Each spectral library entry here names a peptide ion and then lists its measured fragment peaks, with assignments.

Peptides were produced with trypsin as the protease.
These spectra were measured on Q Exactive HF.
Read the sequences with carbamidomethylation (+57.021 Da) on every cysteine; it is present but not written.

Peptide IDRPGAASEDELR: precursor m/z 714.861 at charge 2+
101.0716|7
102.0557|10 Imm-E
110.0719|11
112.0874|15 Imm-R-NH3
115.0872|7
116.0712|6
120.0816|6
126.0554|6
129.1027|25
130.0867|5
131.0816|8 int AS-CO
136.0760|11
147.1134|11
156.0663|4
157.1085|9 y1-H2O
158.0933|11 y1-NH3
159.0766|11 int AS
159.0910|7
173.0933|4
175.1195|68 y1
185.0917|5
187.1441|5
197.1284|6
201.1244|7 a2
226.1196|4 int PGA
229.1185|4 b2
230.1141|6 int AAS
234.1462|5
240.1348|4
245.0774|6 int ED
255.1081|8
271.1780|11 y2-NH3
272.1722|8
288.2036|95 y2
300.1312|8
313.1518|10
314.1513|5
331.1631|4
340.1551|4
343.2037|5
368.1953|9 b3-NH3
385.2199|55 b3
417.2454|51 y3
452.3319|4
470.3923|4
522.7523|16 y10^2
532.2745|16 y4
571.2675|6
571.7689|7
592.2921|16 y11-NH3^2
600.8038|100 y11^2
626.3101|5
699.3722|6
705.8567|12 p-H2O^2
706.3519|13 p-NH3^2
748.3489|6 y6
784.3565|7
819.3868|7 y7
897.4424|7 b9
913.3944|5
985.4249|6
1012.4697|41 b10
1026.4860|8 y10-H2O
1044.4988|60 y10
1113.5144|5 a11
1114.5021|7
1123.4867|5
1141.5157|39 b11
1197.6405|5
1254.5940|8 b12
1255.6190|7
Estimated confidence: 99%

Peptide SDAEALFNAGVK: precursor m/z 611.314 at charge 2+
86.0971|75 Imm-L/I
87.0560|10 Imm-N
88.0399|6 Imm-D
91.0542|3
97.1891|7
101.0715|11
102.0555|18 Imm-E
104.0532|3
110.0718|17
115.0508|5
116.0712|3
120.0812|29 Imm-F
129.1026|32 y1-H2O
130.0502|4
130.0865|16 y1-NH3
131.0815|7
136.0760|18
141.0661|3
143.1182|52
147.1131|30 y1
155.0818|10
157.0610|28
157.1334|10 int AL-CO
159.0767|8 int DA-CO
159.0914|4
167.0557|3
169.0973|4
173.0925|23 int AE-CO
173.1281|3
175.0717|30 a2
175.1201|8
183.1130|4
185.0930|7
185.1284|8 int AL
186.0880|5 int NA
187.0717|11 int DA
187.1083|3
187.1442|8
197.1288|4
200.1399|6
201.0874|53 int AE
201.1237|8
203.0666|100 b2
207.1123|4
213.0878|4
215.1391|5
228.0998|8
239.0954|9
242.1869|19
243.1102|7 int NAG
246.1085|10 a3
246.1814|10 y2
256.0936|11 b3-H2O
261.1591|5 int LF
262.1188|5 int FN
263.1393|32
270.1824|3
272.1247|25 int AEA
274.1035|56 b3
279.1339|30
285.0109|4
296.1601|3 int EAL-H2O
298.1049|4 int DAE-H2O
299.0624|5
303.2032|21 y3
314.1740|4 int EAL
316.1148|6 int DAE
342.1772|5 int NAGV
355.0702|16
356.0717|22
356.1926|3
357.0677|7
357.1400|7
367.1255|3
373.1503|4
374.2406|23 y4
375.1528|6 a4
375.2018|3 int LFN
378.1655|5
385.1347|10 b4-H2O
387.1530|7 int DAEA
403.1462|14 b4
429.1611|4
456.1698|6 b5-H2O
461.2501|5
471.2568|4 y5-NH3
474.1822|7 b5
474.2826|3
488.2841|28 y5
517.2773|3
542.2495|3
574.3207|4
587.3677|3
617.3434|3
635.3530|57 y6
748.4355|38 y7
819.4742|57 y8
930.5112|6 y9-H2O
948.5134|17 y9
1019.5499|12 y10
Estimated confidence: 99%

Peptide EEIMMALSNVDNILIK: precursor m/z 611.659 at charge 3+
129.0657|7
129.1024|26 y1-H2O
130.0655|7
130.0865|31 y1-NH3
136.0757|25
143.1178|7
147.1129|57 y1
157.0611|7
157.1338|20
159.0770|7
167.0558|11
167.0816|13
169.0974|10
169.1340|9
175.0910|8
175.1201|9
184.0727|8
185.1292|9
186.1241|11
187.0721|9
187.0905|14
195.0766|9
197.1279|8
199.1807|10
200.1400|8
201.1240|17
202.0830|23
213.0880|13
214.1192|7
215.1410|7
217.1385|9
227.1745|7
228.1348|9
230.0777|32
231.0984|23 a2
235.0933|13
239.0955|41
241.0807|10 b2-H2O
243.1344|10
245.1319|19
256.1295|8
258.1071|7
259.0925|44 b2
260.1961|30 y2
263.0883|21
285.0108|12
286.0107|6
299.0628|19
301.0603|19
315.1660|13 int LSN
323.1428|14
326.1711|12
329.1466|15 int NVD
330.1319|8
334.1260|17 int MMA
341.2211|10 int NIL
343.1622|53 int DNI
354.1662|48 b3-H2O
355.0699|62
357.0682|100
372.1790|31 b3
373.2817|32 y3
374.1753|8 int EIM
376.1747|9 int IMM
387.1038|15
409.2091|15
414.2403|7
415.1011|14
417.0365|8
419.9932|8
420.9987|8
442.2310|10 int VDNI
456.2464|28 int DNIL
461.1703|9
485.2063|41 b4-H2O
485.2686|8
486.3686|11 y4
487.2117|8
503.2201|16 b4
529.2385|7
531.2276|8
537.3057|7
556.2789|11
558.2573|10
574.2611|9
592.2152|10
600.4094|23 y5
616.2418|10 b5-H2O
624.3408|8
626.2823|15
634.2634|6 b5
643.3077|8
705.2987|18 b6
715.4357|77 y6
756.3888|7
808.4584|6
814.5052|21 y7
928.5490|18 y8
998.5530|16 y9-NH3
1015.5770|25 y9
Estimated confidence: 99%

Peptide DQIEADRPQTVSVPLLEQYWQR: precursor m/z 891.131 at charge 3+
187.1079|2 int VS
197.1285|3 int VP
200.1032|9
201.1242|5 int TV
204.0994|3
209.0557|2
211.1447|17 int PL
215.1391|4 int IE-CO
216.0977|5 a2
226.0826|7 b2-H2O
226.1189|3 int PQ
227.0668|11 b2-NH3
227.1759|6 int LL
243.1334|7 int IE
244.0932|79 b2
270.1448|4
286.1505|3 y2-NH3
303.1780|6 y2
312.1559|3
313.1879|24
324.2280|7 int PLL
340.2607|3
351.1670|3
357.1777|15 b3
399.2804|4
426.2729|16
427.2753|22
446.2832|3
452.2968|4
453.2712|4 int PLLE
465.2567|3
466.2574|3
472.2296|3 y3-NH3
486.2195|5 b4
489.2592|10 y3
511.3629|2
512.3652|3
513.3674|3
539.3571|4
540.2770|3
540.3570|10
541.3622|10
560.3722|3
568.7717|5 b10-H2O^2
574.3466|4
575.3466|5
577.7775|5 b10^2
581.3316|2 int PLLEQ
616.8257|23 y9^2
618.3165|3
645.3805|3
646.3850|7
652.3215|13 y4
661.8193|5 b12-H2O^2
671.4056|2
688.4315|7
744.3948|3 int PLLEQY
759.4741|4
763.3649|3
766.3864|4
768.4094|3
780.3784|16 y5
798.3782|4
828.3875|8 b7
837.4243|9
856.4404|3
869.4442|3
897.4456|3
909.4210|21 y6
911.4434|6
966.4645|14
984.4791|4
1001.0380|3
1022.5082|23 y7
1053.4929|5 b9
1058.5508|5
1063.5262|2
1065.5330|4
1079.5547|8
1083.5419|3 b19-NH3^2
1093.5742|6 y18^2
1127.5457|3
1135.5916|10 y8
1149.5896|5 y19-NH3^2
1154.5492|4 b10
1158.0972|14 y19^2
1214.6406|15 y20^2
1226.6119|3
1232.6455|100 y9
1253.6116|2 b11
1254.6189|3 b11 13C
1312.6626|3
1322.6357|11 b12-H2O
1331.7064|2 y10
1332.7102|3 y10 13C
1340.6495|5 b12
1411.7188|22 a13
1418.7411|10 y11
1421.7180|3 b13-H2O
1439.7159|20 b13
Estimated confidence: 99%

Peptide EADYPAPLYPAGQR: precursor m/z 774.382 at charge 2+
110.0717|3
115.0870|2
118.8357|2
118.8449|5
118.9561|2
120.0808|3
126.0550|3
129.1026|4
130.0865|2
131.1183|3
136.0760|49 Imm-Y
138.0551|2
141.1023|9 int PA-CO
144.0656|2
147.1127|2
155.0818|5
158.0922|1 y1-NH3
159.0919|2
168.0654|1
169.0975|11 int PA
169.1334|2
171.1127|2
173.0924|5 a2
175.1194|8 y1
182.0811|3
183.0767|14 b2-H2O
183.1497|8 int PL-CO
187.1079|3
201.0867|4 b2
204.0869|2
204.1346|2
211.1446|13 int PL
225.1233|2
226.1192|2 int PAG
227.1024|2
233.1278|2 int YP-CO
240.1337|2
242.1496|6
251.1026|11 int DY-CO
252.0989|2
261.1231|4 int YP
266.1499|3 int PAP
270.1084|5
279.0958|4 int DY
282.1813|2 int APL
298.1039|40 b3-H2O
298.1384|2
299.1718|8
315.1669|2
316.1142|35 b3
319.1306|2
332.1603|3 int YPA
342.1294|2
346.1795|1
360.1976|2 y3
374.2087|6 int PLY
376.1507|2 int DYP
379.2339|4 int PAPL
384.2617|2
413.1678|3
431.2368|1 y4
433.1732|7
434.1615|2
438.1989|2
451.1833|11 a4
451.2493|21 y8^2
461.1664|6 b4-H2O
464.2592|3
468.2592|2
479.1766|3 b4
484.2055|2
486.7669|2 y9^2
511.2626|5 y5-NH3
514.3058|3
528.2899|42 y5
535.2948|4 y10^2
542.2961|3 int PAPLY
548.2346|2 a5
558.2201|3 b5-H2O
576.2297|3 b5
616.8273|2 y11^2
620.2827|2
652.8056|2
691.3550|17 y6
764.3394|5
804.4384|6 y7
884.4631|3 y8-NH3
901.4908|73 y8
950.4210|3
958.0229|3
972.5270|17 y9
1037.4463|4
1052.5619|3 y10-NH3
1060.0613|1
1069.5806|100 y10
1108.4805|2
1136.5115|3
1232.6367|3 y11
1306.6179|2
1347.6764|2 y12
Estimated confidence: 99%